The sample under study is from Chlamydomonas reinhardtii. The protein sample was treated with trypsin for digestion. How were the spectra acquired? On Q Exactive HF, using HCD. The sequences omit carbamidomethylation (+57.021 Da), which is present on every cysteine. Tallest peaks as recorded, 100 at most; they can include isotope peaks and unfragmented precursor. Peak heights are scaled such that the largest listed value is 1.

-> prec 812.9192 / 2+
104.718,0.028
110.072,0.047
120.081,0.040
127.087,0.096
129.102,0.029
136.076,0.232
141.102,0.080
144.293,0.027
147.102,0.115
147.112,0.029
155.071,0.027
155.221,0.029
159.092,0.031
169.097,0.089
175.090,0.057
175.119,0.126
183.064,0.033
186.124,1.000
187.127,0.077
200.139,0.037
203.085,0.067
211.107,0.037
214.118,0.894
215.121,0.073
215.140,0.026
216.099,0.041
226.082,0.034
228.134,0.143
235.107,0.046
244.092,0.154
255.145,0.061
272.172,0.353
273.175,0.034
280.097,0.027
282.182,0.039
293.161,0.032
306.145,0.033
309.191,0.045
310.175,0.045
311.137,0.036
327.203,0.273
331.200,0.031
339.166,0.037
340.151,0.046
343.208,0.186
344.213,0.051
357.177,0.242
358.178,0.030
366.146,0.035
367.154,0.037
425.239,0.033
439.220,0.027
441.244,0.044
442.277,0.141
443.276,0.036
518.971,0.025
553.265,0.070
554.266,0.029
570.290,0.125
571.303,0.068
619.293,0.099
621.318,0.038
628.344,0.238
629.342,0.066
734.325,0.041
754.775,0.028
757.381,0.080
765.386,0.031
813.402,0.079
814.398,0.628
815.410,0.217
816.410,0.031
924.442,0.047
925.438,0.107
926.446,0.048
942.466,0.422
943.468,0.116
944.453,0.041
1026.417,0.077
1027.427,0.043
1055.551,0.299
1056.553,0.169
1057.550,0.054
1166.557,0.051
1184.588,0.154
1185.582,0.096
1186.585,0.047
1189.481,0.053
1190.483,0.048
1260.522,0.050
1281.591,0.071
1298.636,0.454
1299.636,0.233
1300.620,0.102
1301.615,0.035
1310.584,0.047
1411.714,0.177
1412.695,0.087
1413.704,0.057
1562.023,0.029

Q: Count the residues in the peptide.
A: 15 amino acid residues.

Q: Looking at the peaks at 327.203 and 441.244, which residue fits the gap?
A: The spacing comes out at 114.041. That corresponds to asparagine (N), residue mass 114.043.

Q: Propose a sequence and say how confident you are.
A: NVINELQGEGEVAPR
Match confidence: 0.99

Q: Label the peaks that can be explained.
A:
ion	m/z
int AP-CO	141.10
int AP	169.10
y(1)	175.12
a(2)	186.12
a(2) isotope	187.13
int IN-CO	200.14
b(2)	214.12
b(2) isotope	215.12
int NE-CO	216.10
int NE-H2O	226.08
int IN	228.13
int NE	244.09
y(2)-NH3	255.15
y(2)	272.17
y(2) isotope	273.18
b(3)-H2O	309.19
b(3)-NH3	310.18
b(3)	327.20
int INE-H2O	339.17
y(3)	343.21
y(3) isotope	344.21
int INE	357.18
int INE isotope	358.18
b(4)	441.24
y(4)	442.28
y(4) isotope	443.28
b(5)-NH3	553.27
b(5)-NH3 isotope	554.27
b(5)	570.29
y(6)	628.34
y(6) isotope	629.34
y(7)	757.38
y(9)-H2O	924.44
y(9)-NH3	925.44
y(9)-NH3 isotope	926.45
y(9)	942.47
y(9) isotope	943.47
y(10)	1055.55
y(10) isotope	1056.55
y(10) 2nd isotope	1057.55
y(11)	1184.59
y(11) isotope	1185.58
y(11) 2nd isotope	1186.59
y(12)-NH3	1281.59
y(12)	1298.64
y(12) isotope	1299.64
y(13)	1411.71

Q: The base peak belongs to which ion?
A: The peak at m/z 186.124 belongs to a(2), i.e. the first 2 residues (NV), charge 1+, minus CO.

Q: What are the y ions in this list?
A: y1, y2, y3, y4, y6, y7, y9, y10, y11, y12 and y13.

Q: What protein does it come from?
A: Dynein-1-alpha heavy chain, flagellar inner arm I1 complex (DHC1, Q9SMH3), residues 2871 to 2885; number of other genes with the same peptide: 1.